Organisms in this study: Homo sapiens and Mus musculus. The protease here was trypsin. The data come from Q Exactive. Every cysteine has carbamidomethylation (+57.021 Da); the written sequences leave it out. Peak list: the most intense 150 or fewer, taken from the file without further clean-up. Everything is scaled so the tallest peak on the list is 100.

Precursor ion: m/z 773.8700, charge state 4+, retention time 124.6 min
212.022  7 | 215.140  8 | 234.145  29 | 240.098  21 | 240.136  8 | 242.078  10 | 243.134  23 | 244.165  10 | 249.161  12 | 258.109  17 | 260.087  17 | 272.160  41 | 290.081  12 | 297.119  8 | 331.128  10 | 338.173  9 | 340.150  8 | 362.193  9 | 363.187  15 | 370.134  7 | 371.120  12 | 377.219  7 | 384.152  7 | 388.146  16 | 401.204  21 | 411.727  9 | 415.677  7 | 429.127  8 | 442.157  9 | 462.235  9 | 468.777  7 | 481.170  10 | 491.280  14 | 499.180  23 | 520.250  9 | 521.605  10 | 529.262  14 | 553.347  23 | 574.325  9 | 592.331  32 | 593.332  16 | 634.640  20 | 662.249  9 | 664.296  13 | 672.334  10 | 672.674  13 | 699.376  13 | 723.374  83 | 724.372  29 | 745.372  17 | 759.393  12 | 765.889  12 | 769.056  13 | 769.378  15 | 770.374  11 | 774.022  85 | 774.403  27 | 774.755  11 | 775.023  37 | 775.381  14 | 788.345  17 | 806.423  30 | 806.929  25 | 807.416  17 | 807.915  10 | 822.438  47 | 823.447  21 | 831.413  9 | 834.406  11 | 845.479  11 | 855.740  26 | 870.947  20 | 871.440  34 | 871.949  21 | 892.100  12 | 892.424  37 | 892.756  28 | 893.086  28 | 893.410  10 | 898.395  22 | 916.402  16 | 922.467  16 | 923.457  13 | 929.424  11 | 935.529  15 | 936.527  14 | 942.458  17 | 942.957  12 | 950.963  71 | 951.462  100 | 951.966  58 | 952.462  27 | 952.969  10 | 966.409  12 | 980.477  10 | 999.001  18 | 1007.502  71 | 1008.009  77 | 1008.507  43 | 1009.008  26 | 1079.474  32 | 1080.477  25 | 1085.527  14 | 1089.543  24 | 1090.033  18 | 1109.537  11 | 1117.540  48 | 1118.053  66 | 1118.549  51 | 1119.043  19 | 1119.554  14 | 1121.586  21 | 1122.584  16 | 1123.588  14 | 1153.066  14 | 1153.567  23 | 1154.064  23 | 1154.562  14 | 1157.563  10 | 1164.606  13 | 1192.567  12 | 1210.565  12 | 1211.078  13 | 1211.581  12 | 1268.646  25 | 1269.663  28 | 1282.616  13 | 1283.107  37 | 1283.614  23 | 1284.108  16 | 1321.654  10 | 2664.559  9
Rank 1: TGIEQGSDAGYLCESQKFGELVMTKESK
Confidence in the match: high, 99%
Elemental formula: C131H210N34O48S2 | Calculated mass: 3091.4478 Da | Bond coverage: 20 of 27 | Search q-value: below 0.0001 | Protein match: Trifunctional enzyme subunit alpha, mitochondrial (HADHA, P40939) | Location: 310-337 | Organism: Homo sapiens
Assigned peaks: [(215.14, "internal-IE-CO"), (234.15, "y2"), (240.10, "internal-EQ-H2O"), (242.08, "internal-GSD-H2O"), (243.13, "internal-IE"), (244.17, "a3"), (258.11, "internal-EQ"), (260.09, "internal-GSD"), (272.16, "b3"), (290.08, "internal-CE"), (362.19, "y6^2+"), (363.19, "y3"), (388.15, "internal-QGSD"), (401.20, "b4"), (411.73, "y7^2+"), (462.24, "internal-KFGE"), (491.28, "y4"), (529.26, "b5"), (574.33, "y5-H2O"), (592.33, "y5"), (593.33, "y5 isotope"), (723.37, "y6"), (724.37, "y6 isotope"), (745.37, "y19^3+"), (769.06, "y20^3+"), (769.38, "precursor-H2O^4+"), (788.35, "b8"), (806.42, "y14^2+"), (806.93, "y14^2+ isotope"), (822.44, "y7"), (823.45, "y7 isotope"), (870.95, "y15^2+"), (898.40, "b10-H2O"), (916.40, "b10"), (935.53, "y8"), (936.53, "y8 isotope"), (942.46, "y16-NH3^2+"), (942.96, "y16-NH3^2+ isotope"), (950.96, "y16^2+"), (951.46, "y16^2+ isotope"), (951.97, "y16^2+ 2nd isotope"), (952.46, "y16^2+ 3rd isotope"), (999.00, "y17-NH3^2+"), (1007.50, "y17^2+"), (1008.01, "y17^2+ isotope"), (1008.51, "y17^2+ 2nd isotope"), (1009.01, "y17^2+ 3rd isotope"), (1079.47, "b11"), (1080.48, "b11 isotope"), (1117.54, "y19^2+"), (1121.59, "y10"), (1122.58, "y10 isotope"), (1123.59, "y10 2nd isotope"), (1153.07, "y20^2+"), (1153.57, "y20^2+ isotope"), (1154.06, "y20^2+ 2nd isotope"), (1154.56, "y20^2+ 3rd isotope"), (1192.57, "b12"), (1210.57, "y21^2+"), (1268.65, "y11"), (1282.62, "y23^2+"), (1283.11, "y23^2+ isotope"), (1283.61, "y23^2+ 2nd isotope"), (1284.11, "y23^2+ 3rd isotope")]